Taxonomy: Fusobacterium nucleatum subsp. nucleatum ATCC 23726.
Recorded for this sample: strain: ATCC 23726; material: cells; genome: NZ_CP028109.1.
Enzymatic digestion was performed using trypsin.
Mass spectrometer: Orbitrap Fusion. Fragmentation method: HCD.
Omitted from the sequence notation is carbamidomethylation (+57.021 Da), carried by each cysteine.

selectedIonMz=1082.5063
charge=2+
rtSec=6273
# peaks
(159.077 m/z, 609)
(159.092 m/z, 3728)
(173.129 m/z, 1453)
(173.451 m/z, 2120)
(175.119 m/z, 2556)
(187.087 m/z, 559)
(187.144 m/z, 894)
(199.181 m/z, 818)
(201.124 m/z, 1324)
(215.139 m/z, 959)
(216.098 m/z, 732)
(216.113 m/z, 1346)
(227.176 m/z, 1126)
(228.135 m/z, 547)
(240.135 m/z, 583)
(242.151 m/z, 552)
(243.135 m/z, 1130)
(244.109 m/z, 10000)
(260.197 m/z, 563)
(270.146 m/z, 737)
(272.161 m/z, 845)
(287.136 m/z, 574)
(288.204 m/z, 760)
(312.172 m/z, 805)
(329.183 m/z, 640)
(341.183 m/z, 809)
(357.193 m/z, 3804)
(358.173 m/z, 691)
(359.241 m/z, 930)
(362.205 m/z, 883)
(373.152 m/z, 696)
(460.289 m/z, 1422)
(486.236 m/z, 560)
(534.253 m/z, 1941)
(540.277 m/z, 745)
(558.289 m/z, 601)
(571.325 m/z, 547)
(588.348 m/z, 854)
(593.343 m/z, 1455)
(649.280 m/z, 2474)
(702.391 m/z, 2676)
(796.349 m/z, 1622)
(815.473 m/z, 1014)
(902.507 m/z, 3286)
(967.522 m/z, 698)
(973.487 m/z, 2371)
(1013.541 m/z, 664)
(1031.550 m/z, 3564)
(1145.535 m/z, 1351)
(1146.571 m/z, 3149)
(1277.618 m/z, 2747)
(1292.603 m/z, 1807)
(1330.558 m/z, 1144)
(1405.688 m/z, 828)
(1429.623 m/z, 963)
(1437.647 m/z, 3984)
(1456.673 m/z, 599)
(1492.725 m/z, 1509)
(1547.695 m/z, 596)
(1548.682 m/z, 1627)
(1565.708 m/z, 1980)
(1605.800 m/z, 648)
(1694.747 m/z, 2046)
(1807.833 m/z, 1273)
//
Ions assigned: Imm-W 159.092; y(1) 175.119; internal IL-CO 199.181; internal LE-CO 215.139; a(2) 216.113; internal IL 227.176; internal IN 228.135; internal LE 243.135; b(2) 244.109; y(2) 288.204; b(3) 357.193; y(3) 359.241; y(4) 460.289; y(5)-NH3 571.325; y(5) 588.348; y(6) 702.391; y(7) 815.473; y(8) 902.507; y(9)-H2O 1013.541; y(9) 1031.550; y(10) 1146.571; y(11) 1277.618; y(12) 1437.647; y(13)-H2O 1547.695; y(13)-NH3 1548.682; y(13) 1565.708; y(14) 1694.747; y(15) 1807.833
Best candidate: GWILEQCMDESINQTAIR (0.90)
Modified residues: only the fixed ones | Formula: C91H146N26O31S2 | Calculated mass: 2163.0089 Da | Intensity explained: 61% | Bonds covered: 16 of 17 | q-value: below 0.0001 | Protein: Protein-export membrane protein SecF (secF, D5RBP0)
Probably co-isolated: SLSAQALSIFGDHQDIYAAR, charge 2, m/z 1082.05; its peaks: b(2) 201.124; b(6) 558.289; y(5) 593.343; y(8) 973.487; y(10) 1145.535; y(11) 1292.603; y(12) 1405.688; y(13) 1492.725; y(14) 1605.800